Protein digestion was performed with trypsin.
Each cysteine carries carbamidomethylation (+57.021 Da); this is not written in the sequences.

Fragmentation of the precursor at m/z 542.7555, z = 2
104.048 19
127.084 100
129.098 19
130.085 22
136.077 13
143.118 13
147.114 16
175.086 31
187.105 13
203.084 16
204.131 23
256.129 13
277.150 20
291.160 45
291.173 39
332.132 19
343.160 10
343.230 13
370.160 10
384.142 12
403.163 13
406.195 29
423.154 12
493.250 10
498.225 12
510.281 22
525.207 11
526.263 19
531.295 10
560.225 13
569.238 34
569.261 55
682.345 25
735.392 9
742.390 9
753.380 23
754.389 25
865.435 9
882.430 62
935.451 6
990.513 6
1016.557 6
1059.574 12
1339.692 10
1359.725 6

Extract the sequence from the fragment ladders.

Precursor m/z 542.7555, charge 2+, neutral mass 1083.496 Da.

y series, C-terminal end first, starting from the mass of water plus a proton (19.018):
y1 147.114: +128.096 = K
y2 204.131: +57.017 = G
y3 291.173: +87.042 = S
y4 406.195: +115.022 = D
y5 569.261: +163.066 = Y
y6 682.345: +113.084 = L/I
y7 753.380: +71.035 = A
y8 882.430: +129.050 = E
Intact peptide (MH+) less the final y ion: 202.07 = maybe A + M, or D + S; order not shown

Here is the b series, read from the N-terminus and starting from a proton (1.007):
b2 203.084: +202.077 = maybe A + M, or D + S, or T + T; order not shown
b3 332.132: +129.048 = E
b4 403.163: +71.031 = A

These singly charged ions give only part of the sequence: <202.077>EALYDSGK. L = Leu or Ile.

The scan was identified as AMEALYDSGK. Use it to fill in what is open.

202.077 Da is AM, whose residues add up to 202.078.
Total: 1083.491 Da calculated, 1083.496 Da from the precursor.

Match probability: 99%
Matched peaks:
mz,ion
130.085,y1-NH3+
136.077,imm(Y)
147.114,y1+
187.105,y2-NH3+
203.084,b2+
204.131,y2+
291.173,y3+
332.132,b3+
403.163,b4+
406.195,y4+
423.154,int YDSG
498.225,y9-H2O++
569.261,y5+
682.345,y6+
753.380,y7+
882.430,y8+